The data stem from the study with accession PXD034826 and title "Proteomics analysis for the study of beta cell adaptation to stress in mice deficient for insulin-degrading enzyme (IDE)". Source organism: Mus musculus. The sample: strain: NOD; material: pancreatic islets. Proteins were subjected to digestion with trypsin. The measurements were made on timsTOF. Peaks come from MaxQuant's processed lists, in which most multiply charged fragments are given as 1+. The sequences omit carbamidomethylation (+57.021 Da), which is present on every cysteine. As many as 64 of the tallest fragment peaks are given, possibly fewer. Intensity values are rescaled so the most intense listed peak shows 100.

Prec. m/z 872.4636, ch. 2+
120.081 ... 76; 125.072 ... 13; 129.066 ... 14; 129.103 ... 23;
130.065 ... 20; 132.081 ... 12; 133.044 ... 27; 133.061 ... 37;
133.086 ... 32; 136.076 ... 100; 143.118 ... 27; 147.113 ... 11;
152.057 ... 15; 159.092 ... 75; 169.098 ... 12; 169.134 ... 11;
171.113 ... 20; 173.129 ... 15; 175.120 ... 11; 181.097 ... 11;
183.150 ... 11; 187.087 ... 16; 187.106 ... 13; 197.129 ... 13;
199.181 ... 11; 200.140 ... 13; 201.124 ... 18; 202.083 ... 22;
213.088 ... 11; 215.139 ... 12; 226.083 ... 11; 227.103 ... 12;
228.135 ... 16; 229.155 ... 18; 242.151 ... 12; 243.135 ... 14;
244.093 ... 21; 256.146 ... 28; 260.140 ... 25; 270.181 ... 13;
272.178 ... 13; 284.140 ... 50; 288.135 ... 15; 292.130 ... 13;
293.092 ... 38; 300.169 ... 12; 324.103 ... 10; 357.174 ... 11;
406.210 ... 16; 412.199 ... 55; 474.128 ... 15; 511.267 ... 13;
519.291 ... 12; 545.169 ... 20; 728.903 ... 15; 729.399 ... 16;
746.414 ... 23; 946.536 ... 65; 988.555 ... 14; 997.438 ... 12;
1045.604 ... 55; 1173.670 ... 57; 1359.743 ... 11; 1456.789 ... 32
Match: TWPWQVSLQVLSSGR
Probability: 99%
Modifications: none
Monoisotopic mass: 1742.9104 Da
Share of listed intensity explained: 34%
Backbone bonds with an ion: 9 of 14
Protein's organism: Mus musculus
Neutral mass: 1742.913 Da
Cleavage: one end was not made by the enzyme
Peaks accounted for:
175.12 → y1
406.21 → y4
519.29 → y5
746.41 → y7
946.54 → y9
1045.60 → y10
1173.67 → y11
1359.74 → y12
1456.79 → y13
728.90 → y13^2
288.14 → b2
729.40 → y7-17
260.14 → a2
412.20 → int PWQ
511.27 → int PWQV
159.09 → Imm-W